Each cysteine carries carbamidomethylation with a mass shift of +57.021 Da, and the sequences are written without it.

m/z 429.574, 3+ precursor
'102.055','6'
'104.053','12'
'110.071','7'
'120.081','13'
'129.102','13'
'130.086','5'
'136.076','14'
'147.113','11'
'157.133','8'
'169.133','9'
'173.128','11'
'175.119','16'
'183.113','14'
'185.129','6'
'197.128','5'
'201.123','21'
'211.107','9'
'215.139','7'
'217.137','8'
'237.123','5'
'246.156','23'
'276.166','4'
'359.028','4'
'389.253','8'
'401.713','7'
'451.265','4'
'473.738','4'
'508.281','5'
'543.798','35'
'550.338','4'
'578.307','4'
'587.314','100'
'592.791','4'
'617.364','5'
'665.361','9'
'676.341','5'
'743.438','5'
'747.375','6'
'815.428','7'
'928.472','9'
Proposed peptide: ISALREELEAR
Estimated probability: 0.99
Mods: none
Intensity explained: 55%
Residues the ladder does not order: L4-E9
Assignments: y1 (175.119), y2 (246.156), y8++ (508.281), y9++ (543.798), y10++ (587.314), b2 (201.123), y10-H2O++ (578.307), b2-H2O (183.113), a2 (173.128), AL-CO internal (157.133), AL internal (185.129), immonium E (102.055)

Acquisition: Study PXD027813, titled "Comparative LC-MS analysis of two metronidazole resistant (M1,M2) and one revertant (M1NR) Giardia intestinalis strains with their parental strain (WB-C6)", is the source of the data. Species: Giardia lamblia ATCC 50803. The protease here was trypsin. The spectra come from Q Exactive Plus, and fragmentation was by HCD.